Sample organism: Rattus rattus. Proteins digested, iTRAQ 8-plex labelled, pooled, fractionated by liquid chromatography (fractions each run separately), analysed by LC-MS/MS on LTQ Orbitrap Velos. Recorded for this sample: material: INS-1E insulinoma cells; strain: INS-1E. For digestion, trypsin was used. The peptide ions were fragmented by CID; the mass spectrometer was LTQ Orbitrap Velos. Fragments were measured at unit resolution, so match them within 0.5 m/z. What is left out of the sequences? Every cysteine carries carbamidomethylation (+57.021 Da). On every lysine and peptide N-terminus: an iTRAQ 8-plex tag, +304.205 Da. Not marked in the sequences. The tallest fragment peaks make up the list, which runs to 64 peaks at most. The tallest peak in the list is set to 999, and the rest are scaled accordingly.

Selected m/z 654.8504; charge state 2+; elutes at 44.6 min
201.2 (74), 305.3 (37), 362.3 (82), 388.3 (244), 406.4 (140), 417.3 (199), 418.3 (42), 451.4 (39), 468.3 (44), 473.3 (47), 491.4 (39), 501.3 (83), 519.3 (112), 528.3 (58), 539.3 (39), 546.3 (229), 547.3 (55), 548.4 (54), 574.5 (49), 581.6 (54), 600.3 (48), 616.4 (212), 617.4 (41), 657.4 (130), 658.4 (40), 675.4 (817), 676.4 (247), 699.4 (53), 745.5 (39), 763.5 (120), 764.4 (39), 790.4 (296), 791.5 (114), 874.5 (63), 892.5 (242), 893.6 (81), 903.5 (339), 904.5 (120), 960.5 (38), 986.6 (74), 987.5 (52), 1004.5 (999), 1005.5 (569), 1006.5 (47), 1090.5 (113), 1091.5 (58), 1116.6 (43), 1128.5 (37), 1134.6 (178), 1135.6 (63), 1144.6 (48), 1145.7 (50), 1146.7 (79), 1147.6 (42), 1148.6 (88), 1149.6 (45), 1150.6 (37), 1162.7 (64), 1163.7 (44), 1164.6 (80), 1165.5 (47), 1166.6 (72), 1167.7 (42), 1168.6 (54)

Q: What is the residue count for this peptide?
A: The peptide is 8 residues long.

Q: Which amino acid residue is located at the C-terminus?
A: Arginine, written R.

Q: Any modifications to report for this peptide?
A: No modification to report.

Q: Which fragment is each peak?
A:
y5	675.4
y7	903.5
y6	790.4
y5 isotope	676.4
b5	892.5
y4	546.3
b3-H2O	616.4
y3	417.3
b7	1134.6
b1	406.4
y5-H2O	657.4
b4	763.5
y7 isotope	904.5
y6 isotope	791.5
b2	519.3
b2-H2O	501.3
b5 isotope	893.6
b7 isotope	1135.6
b5-H2O	874.5
y4-H2O	528.3
y4 isotope	547.3
b7-H2O	1116.6
y3 isotope	418.3
y5-H2O isotope	658.4
b4 isotope	764.4
b4-H2O	745.5
a2	491.4

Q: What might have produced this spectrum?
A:
* TIDEELER	very high

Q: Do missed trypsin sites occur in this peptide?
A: Missed cleavages: none.

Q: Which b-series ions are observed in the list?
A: b1, b2, b4, b5 and b7.